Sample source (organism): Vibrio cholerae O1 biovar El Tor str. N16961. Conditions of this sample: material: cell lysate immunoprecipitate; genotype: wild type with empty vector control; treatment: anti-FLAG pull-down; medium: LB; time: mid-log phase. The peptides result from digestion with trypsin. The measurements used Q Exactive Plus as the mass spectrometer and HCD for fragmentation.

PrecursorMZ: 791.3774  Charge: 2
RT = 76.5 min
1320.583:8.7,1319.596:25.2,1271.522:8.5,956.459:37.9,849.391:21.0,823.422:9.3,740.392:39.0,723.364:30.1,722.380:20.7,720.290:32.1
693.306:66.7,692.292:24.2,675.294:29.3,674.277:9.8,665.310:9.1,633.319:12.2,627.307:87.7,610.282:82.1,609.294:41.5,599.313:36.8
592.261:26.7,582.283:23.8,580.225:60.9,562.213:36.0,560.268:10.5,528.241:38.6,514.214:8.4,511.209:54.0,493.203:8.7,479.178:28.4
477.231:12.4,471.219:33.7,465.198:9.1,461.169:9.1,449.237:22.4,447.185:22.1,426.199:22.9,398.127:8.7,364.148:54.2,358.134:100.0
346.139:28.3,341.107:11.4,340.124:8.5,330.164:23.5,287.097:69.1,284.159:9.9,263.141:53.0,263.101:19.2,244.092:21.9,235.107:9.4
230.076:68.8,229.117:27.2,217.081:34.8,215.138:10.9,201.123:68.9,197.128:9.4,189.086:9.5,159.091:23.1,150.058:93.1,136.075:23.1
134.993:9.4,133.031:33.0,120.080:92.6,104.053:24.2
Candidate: NDGALGVITDFTDIM
Posterior probability: 99%
Elemental formula: C68H108N16O25S | Theoretical neutral mass: 1580.7392 Da | Precursor error: +0.6 ppm | Intensity explained: 71% | Taxon: Vibrio cholerae | Neutral mass: 1580.740 Da | Specificity: one end was not made by the enzyme | Order not shown by the fragments: N1-D2, T9-D10, F11-D13
Ion assignments: 104.05 Imm-M, 120.08 Imm-F, 150.06 y1, 189.09 internal TD-CO, 197.13 internal IT-H2O, 201.12 internal DI-CO, 215.14 internal IT, 217.08 internal TD, 229.12 internal DI, 230.08 b2, 235.11 internal DF-CO, 244.09 internal DGA, 263.10 internal DF, 263.14 y2, 287.10 b3, 330.16 internal ITD, 340.12 b4-H2O, 341.11 b4-NH3, 346.14 internal TDF-H2O, 358.13 b4, 364.15 internal TDF, 465.20 internal TDFT, 471.22 b5, 477.23 internal ITDF, 479.18 internal DFTD, 511.21 b6-NH3, 528.24 b6, 599.31 a7, 609.29 b7-H2O, 610.28 b7-NH3, 627.31 b7, 722.38 b8-H2O, 723.36 b8-NH3, 740.39 b8, 823.42 b9-H2O, 956.46 b10, 1319.60 b13